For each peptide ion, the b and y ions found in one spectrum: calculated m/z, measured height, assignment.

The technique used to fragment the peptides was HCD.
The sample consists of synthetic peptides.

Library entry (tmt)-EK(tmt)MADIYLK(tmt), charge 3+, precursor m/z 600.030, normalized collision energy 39
• 517.291	100 "b_5^2"
• 376.276	28 "y_1"
• 489.360	19 "y_2"
• 573.833	16 "b_6^2"
• 652.423	13 "y_3"
• 765.507	12 "y_4"
• 655.365	11 "b_7^2"
• 358.739	8 "b_2^2"
• 424.259	8 "b_3^2"
• 459.778	8 "b_4^2"
• 359.213	6 "b_1"
• 1033.575	5 "b_5"
• 711.907	3 "b_8^2"
• 720.438	3 "y_8^2"
• 880.534	3 "y_5"
• 951.571	2 "y_6"
• 1146.659	2 "b_6"
• 1082.612	1 "y_7"

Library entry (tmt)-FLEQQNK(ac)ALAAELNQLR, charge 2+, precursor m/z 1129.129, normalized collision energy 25
• 619.365	100 "b_3"
• 377.239	74 "b_1"
• 914.505	72 "y_8"
• 643.389	66 "y_5"
• 843.468	59 "y_7"
• 1098.627	58 "y_10"
• 747.424	56 "b_4"
• 490.323	54 "b_2"
• 1159.631	52 "b_7"
• 1343.752	52 "b_9"
• 175.119	49 "y_1"
• 1027.589	49 "y_9"
• 1230.668	46 "b_8"
• 875.482	40 "b_5"
• 1382.775	32 "y_12"
• 772.431	31 "y_6"
• 530.305	27 "y_4"
• 989.525	25 "b_6"
• 1414.789	24 "b_10"
• 1510.834	18 "y_13"
• 1638.892	18 "y_14"
• 1268.732	16 "y_11"
• 416.262	15 "y_3"
• 288.203	13 "y_2"
• 615.838	12 "b_8^2"
• 1485.826	12 "b_11"
• 1614.869	8 "b_12"

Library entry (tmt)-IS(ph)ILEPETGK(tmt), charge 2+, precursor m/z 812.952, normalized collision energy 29
• 760.440	100 "y_5"
• 865.463	35 "b_5"
• 343.254	25 "b_1"
• 1002.567	23 "y_7"
• 889.483	22 "y_6"
• 736.421	16 "b_4"
• 1115.651	16 "y_8"
• 510.253	12 "b_2"
• 534.345	12 "y_3"
• 376.276	11 "y_1"
• 433.297	10 "y_2"
• 623.337	6 "b_3"
• 1091.559	3 "b_7"
• 1282.649	3 "y_9"
• 663.387	2 "y_4"

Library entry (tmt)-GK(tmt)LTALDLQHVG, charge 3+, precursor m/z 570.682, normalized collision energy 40
• 579.368	100 "b_7^2"
• 635.910	17 "b_8^2"
• 465.313	14 "b_5^2"
• 699.940	12 "b_9^2"
• 521.855	9 "b_6^2"
• 429.794	6 "b_4^2"
• 312.167	5 "y_3"
• 1157.729	5 "b_7"
• 379.270	2 "b_3^2"
• 1270.813	2 "b_8"
• 175.108	1 "y_2"
• 322.728	1 "b_2^2"
• 929.618	1 "b_5"

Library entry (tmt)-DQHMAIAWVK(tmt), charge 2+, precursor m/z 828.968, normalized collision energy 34
• 376.276	100 "y_1"
• 732.461	62 "y_4"
• 925.476	53 "b_6"
• 812.392	48 "b_5"
• 345.197	47 "b_1"
• 661.423	43 "y_3"
• 610.315	39 "b_3"
• 741.355	39 "b_4"
• 996.513	29 "b_7"
• 473.256	25 "b_2"
• 475.344	24 "y_2"
• 916.582	24 "y_6"
• 845.545	21 "y_5"
• 1182.593	17 "b_8"
• 406.700	13 "b_5^2"

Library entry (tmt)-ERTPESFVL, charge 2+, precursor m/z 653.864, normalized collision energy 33
• 588.317	100 "b_8^2"
• 538.782	70 "b_7^2"
• 421.732	19 "b_5^2"
• 231.170	15 "y_2"
• 1076.557	14 "b_7"
• 465.248	13 "b_6^2"
• 132.102	5 "y_1"
• 515.314	4 "b_2"
• 929.489	4 "b_6"
• 359.213	3 "b_1"
• 616.362	3 "b_3"
• 691.366	3 "y_6"
• 842.457	3 "b_5"
• 948.515	2 "y_8"
• 1175.626	2 "b_8"

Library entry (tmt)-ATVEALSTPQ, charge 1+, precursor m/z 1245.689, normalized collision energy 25
• 1002.567	100 "b_8"
• 814.487	67 "b_6"
• 901.519	54 "b_7"
• 701.403	36 "b_5"
• 630.366	23 "b_4"
• 501.323	11 "b_3"
• 244.129	7 "y_2"
• 402.255	5 "b_2"
• 301.207	4 "b_1"
• 345.177	2 "y_3"

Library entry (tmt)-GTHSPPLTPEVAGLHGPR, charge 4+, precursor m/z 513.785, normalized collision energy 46
• 388.239	100 "b_2"
• 329.193	80 "y_3"
• 707.395	79 "y_7"
• 612.330	73 "b_4"
• 525.298	72 "b_3"
• 636.358	65 "y_6"
• 466.252	58 "y_4"
• 263.153	51 "b_3^2"
• 306.669	47 "b_4^2"
• 355.195	44 "b_5^2"
• 806.463	43 "y_8"
• 233.630	38 "y_4^2"
• 1032.558	38 "y_10"
• 594.323	34 "b_16^3"
• 175.119	32 "y_1"
• 287.192	29 "b_1"
• 935.506	22 "y_9"
• 272.172	19 "y_2"
• 516.783	13 "y_10^2"
• 579.336	13 "y_5"
• 460.264	11 "b_7^2"
• 403.722	9 "b_6^2"
• 318.682	7 "y_6^2"
• 354.201	6 "y_7^2"
• 1133.606	6 "y_11"
• 510.787	5 "b_8^2"
• 468.257	4 "y_9^2"
• 623.849	4 "y_12^2"
• 559.314	3 "b_9^2"
• 919.520	3 "b_7"
• 589.316	2 "y_17^3"
• 1246.690	2 "y_12"